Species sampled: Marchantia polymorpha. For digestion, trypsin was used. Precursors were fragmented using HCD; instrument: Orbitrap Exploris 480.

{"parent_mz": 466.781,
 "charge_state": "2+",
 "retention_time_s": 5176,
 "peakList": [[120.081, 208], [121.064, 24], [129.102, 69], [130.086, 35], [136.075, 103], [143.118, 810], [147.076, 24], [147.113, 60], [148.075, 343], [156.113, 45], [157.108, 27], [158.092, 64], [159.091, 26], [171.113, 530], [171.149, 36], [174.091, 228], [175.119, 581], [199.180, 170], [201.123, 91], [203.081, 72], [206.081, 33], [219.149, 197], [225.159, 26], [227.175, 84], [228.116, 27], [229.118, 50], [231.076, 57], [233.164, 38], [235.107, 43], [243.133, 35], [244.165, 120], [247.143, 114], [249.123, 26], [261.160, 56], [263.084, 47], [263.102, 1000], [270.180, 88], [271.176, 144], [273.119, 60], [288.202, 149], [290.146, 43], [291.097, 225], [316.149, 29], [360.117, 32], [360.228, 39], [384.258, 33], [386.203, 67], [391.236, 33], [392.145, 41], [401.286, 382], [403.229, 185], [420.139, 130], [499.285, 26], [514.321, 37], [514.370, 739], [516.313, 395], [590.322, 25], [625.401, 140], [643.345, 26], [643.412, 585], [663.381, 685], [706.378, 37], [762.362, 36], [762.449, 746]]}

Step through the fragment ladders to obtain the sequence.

Precursor neutral mass is 931.547 Da (m/z 466.781, charge state 2+).

y ions: C-terminus first, starting mass water plus a proton (19.018):
y1 175.119: +156.101 = R
y2 290.146: +115.027 = D
y3 403.229: +113.083 = L/I
y4 516.313: +113.084 = L/I
y5 663.381: +147.068 = F
y6 762.449: +99.068 = V
MH+ minus the last y ion: 170.11 = tentatively A + V, or G + L/I, order unknown

b ions, from the N-terminus, starting at a proton (1.007):
b2 171.113: +170.106 = tentatively A + V, or G + L/I, order unknown
b3 270.180: +99.067 = V
b ion 643.412: +373.232 = an open gap
Step from the last b ion to MH+ less water: 271.13 = tentatively D + R, order unknown

Result: (170.106 Da)VFLLDR, incomplete where a mass is shown. Mass does not tell L from I, so L stands for either.

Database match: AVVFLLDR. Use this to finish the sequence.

Gap 170.106 -> AV (170.106)
Peptide mass: 931.549 Da (calculated).

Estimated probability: 0.99
Peak identities: 143.118 is a2+, 762.449 is y6+, 663.381 is y5+, 643.412 is b6+, 175.119 is y1+, 171.113 is b2+, 516.313 is y4+, 120.081 is imm(F), 219.149 is internal VF-CO, 403.229 is y3+, 199.180 is internal LL-CO, 625.401 is b6-H2O+, 247.143 is internal VF, 201.123 is internal LD-CO, 270.180 is b3+, 227.175 is internal LL, 386.203 is y3-NH3+, 158.092 is y1-NH3+, 273.119 is y2-NH3+, 261.160 is internal FL, 229.118 is internal LD, 290.146 is y2+, 360.228 is internal VFL, 233.164 is internal FL-CO, 157.108 is y1-H2O+, 499.285 is y4-NH3+